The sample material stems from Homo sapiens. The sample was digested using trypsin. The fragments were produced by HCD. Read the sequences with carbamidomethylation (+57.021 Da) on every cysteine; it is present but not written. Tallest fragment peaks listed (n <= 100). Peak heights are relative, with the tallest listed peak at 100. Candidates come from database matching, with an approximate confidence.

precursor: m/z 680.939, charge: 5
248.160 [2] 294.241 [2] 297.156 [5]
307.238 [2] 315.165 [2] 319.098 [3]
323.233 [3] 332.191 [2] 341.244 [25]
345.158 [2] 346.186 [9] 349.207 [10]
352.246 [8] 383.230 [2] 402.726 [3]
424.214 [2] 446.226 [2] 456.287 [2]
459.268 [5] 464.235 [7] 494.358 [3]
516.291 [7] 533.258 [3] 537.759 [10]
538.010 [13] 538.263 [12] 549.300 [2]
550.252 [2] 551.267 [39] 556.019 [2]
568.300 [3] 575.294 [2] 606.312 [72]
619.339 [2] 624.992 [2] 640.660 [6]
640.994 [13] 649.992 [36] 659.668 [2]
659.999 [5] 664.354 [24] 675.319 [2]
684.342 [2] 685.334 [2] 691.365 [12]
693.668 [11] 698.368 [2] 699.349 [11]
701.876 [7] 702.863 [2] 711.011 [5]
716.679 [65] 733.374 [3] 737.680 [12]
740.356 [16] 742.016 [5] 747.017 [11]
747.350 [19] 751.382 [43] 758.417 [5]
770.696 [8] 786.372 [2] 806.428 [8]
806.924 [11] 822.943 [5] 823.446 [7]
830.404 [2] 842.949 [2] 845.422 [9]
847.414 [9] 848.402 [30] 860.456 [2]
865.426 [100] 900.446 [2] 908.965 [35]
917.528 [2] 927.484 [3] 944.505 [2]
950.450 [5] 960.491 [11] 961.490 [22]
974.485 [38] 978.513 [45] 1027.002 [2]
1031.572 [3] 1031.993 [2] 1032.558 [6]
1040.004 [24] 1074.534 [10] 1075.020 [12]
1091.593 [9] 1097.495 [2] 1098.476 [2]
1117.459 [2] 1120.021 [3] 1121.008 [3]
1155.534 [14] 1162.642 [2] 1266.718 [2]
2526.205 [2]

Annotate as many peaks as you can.
248.160  y2+
349.207  y3+
464.235  y4+
551.267  y5+
664.354  y6+
751.382  y7+
865.426  y8+
978.513  y9+
1091.593  y10+
1162.642  y11+
691.365  b6+
346.186  b6++
402.726  b7++
917.528  b8+
459.268  b8++
1031.572  b9+
516.291  b9++
701.876  b12++
758.417  b13++
822.943  b14++
908.965  b16++
606.312  b16+++
974.485  b17++
649.992  b17+++
1040.004  b18++
693.668  b18+++
1120.021  b19++
747.017  b19+++
1155.534  b20++
770.696  b20+++
446.226  y4-H2O+
533.258  y5-H2O+
733.374  y7-H2O+
847.414  y8-H2O+
848.402  y8-NH3+
424.214  y8-H2O++
960.491  y9-H2O+
961.490  y9-NH3+
900.446  b16-NH3++
297.156  LNS-H2O internal
315.165  LNS internal
345.158  CAL internal
747.350  b19+++ M+1
823.446  b14++ M+1

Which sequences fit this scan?
  TQRPAHILNPHHLEGDMMCALLNSISDTTK (99%)

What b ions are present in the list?
b6, b7, b8, b9, b12, b13, b14, b16, b17, b18, b19 and b20.

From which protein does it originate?
E3 SUMO-protein ligase ZNF451 (ZNF451, Q9Y4E5), residues 994 to 1023.